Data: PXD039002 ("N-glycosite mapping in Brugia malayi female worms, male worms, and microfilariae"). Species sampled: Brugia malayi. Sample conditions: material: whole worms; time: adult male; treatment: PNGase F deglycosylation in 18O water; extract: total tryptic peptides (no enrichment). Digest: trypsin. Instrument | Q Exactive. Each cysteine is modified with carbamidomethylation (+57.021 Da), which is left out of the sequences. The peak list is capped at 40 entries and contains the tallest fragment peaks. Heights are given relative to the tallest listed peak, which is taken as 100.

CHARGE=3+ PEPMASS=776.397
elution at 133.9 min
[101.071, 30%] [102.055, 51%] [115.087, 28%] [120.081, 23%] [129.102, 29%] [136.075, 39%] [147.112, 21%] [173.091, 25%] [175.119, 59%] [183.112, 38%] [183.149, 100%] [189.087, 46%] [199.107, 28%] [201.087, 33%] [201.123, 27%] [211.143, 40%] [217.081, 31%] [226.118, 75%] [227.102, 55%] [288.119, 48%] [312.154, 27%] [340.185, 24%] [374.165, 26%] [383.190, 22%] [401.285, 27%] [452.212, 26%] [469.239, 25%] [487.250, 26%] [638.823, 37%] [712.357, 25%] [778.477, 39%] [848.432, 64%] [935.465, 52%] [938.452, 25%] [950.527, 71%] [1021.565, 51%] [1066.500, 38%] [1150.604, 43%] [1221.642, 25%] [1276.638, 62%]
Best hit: TSGQLPQPEIPIMSPTTTETAK (prob. 90%)
Modifications: none
Elemental formula: C100H167N25O36S
Calculated monoisotopic mass: 2326.1726 Da
Explained intensity: 41%
Bond coverage: 10 of 21
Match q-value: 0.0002
Protein match: Bm10847, isoform a (Bm1_45095, A0A0K0IPQ8)
Species: Brugia malayi
Measured neutral mass: 2326.169 Da
Residues the ladder does not order: T1-S2, G3-Q4, P6-Q7, P8-E9, P11-I12, P15-A21
Annotation: y1 147.112 | y8 848.432 | y9 935.465 | y10 1066.500 | y12 1276.638 | y12 2+ 638.823 | b2 189.087 | b4 374.165 | b5 487.250 | b7 712.357 | b9 938.452 | y1-H2O 129.102 | y2-NH3 201.123 | b5-H2O 469.239 | internal-PEI 340.185 | internal-PQPE 452.212 | immonium Q 101.071 | immonium E 102.055
Probably co-isolated: ISEAEAGDYTIIIR/2 at m/z 775.91, with y1 175.119 | y3 401.285 | y6 778.477 | y8 950.527 | y9 1021.565 | y10 1150.604 | y11 1221.642